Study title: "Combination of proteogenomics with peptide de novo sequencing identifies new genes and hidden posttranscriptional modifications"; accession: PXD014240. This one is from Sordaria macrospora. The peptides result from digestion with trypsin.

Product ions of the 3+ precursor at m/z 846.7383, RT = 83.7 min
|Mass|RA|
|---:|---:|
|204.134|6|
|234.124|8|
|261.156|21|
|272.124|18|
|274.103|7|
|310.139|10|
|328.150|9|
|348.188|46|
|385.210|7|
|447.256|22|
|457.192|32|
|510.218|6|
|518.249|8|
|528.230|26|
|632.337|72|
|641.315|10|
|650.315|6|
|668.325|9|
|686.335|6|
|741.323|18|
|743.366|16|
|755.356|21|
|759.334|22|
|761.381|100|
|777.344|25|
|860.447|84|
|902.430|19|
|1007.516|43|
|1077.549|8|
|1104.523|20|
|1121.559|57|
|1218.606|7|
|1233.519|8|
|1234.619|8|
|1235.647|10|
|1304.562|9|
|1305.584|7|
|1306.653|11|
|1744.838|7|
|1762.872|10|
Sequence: TSTIDC(+57.02)VPTEEALNFVEGQVSGGK
Assignment confidence: very strong
Next best: none close
Monoisotopic mass: 2537.1955 Da
Precursor mass error: -1.0 ppm
Matched intensity: 80%
Bonds covered: 12 of 23
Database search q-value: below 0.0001
Protein match: Structural maintenance of chromosomes protein (SMACR_01999, A0A8S8ZS30)
Protein's organism: Sordaria macrospora
Precursor neutral mass: 2537.193 Da
Labelled peaks: 204.134: y2; 261.156: y3; 272.124: b3-H2O; 310.139: internal-PTE-H2O; 328.150: internal-PTE; 348.188: y4; 385.210: b4-H2O; 447.256: y5; 457.192: internal-PTEE; 518.249: b5; 528.230: internal-PTEEA; 632.337: y7; 641.315: internal-PTEEAL; 743.366: y8-H2O; 759.334: b7-H2O; 761.381: y8; 777.344: b7; 860.447: y9; 1007.516: y10; 1104.523: y11-NH3; 1121.559: y11; 1304.562: b12; 1744.838: y17-NH3